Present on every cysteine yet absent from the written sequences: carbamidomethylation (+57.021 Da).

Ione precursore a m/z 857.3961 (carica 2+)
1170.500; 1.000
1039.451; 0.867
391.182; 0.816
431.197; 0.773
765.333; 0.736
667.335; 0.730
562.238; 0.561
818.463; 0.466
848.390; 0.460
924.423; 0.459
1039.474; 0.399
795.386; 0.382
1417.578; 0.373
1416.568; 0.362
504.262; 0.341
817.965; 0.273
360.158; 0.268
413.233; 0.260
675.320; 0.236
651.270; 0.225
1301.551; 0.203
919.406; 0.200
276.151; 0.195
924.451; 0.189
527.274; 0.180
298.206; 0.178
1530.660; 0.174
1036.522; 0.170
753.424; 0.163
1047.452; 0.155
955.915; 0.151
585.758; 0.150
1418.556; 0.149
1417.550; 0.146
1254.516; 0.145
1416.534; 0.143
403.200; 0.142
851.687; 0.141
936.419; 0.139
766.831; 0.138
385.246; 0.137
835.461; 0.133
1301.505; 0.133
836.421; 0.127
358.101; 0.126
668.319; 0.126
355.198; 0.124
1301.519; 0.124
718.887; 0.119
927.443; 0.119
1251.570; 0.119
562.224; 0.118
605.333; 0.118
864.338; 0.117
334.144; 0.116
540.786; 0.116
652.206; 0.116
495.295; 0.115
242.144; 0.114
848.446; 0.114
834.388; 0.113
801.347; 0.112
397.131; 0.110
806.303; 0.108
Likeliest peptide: IAIDMMDEQYIDEK, probability 0.99
Mods: none
Formula: C73H116N16O27S2
Mass error: +8.1 ppm
Intensity explained: 58%
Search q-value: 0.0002
From protein: pyruvate, phosphate dikinase (NEF87_001511, A0ABY6HRP1)
Location: 353-366
Taxon: Candidatus Lokiarchaeum
Peak annotations:
- 276.15: y2
- 391.18: y3
- 504.26: y4
- 667.34: y5
- 795.39: y6
- 924.42: y7
- 1039.45: y8
- 1170.50: y9
- 585.76: y9(2+)
- 1301.55: y10
- 651.27: y10(2+)
- 1416.57: y11
- 765.33: y12(2+)
- 413.23: b4
- 675.32: b6
- 919.41: b8
- 1047.45: b9
- 385.25: a4
- 848.39: p-H2O(2+)
- 360.16: int. IDM
- 431.20: int. AIDM
- 1417.58: y11+i

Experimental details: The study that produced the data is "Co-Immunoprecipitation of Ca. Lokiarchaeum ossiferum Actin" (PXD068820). The analysed material came from Candidatus Lokiarchaeum ossiferum. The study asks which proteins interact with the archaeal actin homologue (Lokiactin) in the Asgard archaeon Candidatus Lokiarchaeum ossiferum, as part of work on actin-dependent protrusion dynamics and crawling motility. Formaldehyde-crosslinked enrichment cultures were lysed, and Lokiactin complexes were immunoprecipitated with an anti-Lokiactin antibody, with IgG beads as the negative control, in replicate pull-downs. Experimental condition: material: formaldehyde-crosslinked cell lysate; treatment: anti-Lokiactin antibody pull-down; extract: immunoprecipitation, on-bead digest. Enzyme used for proteolysis: trypsin. The instrument used was timsTOF HT.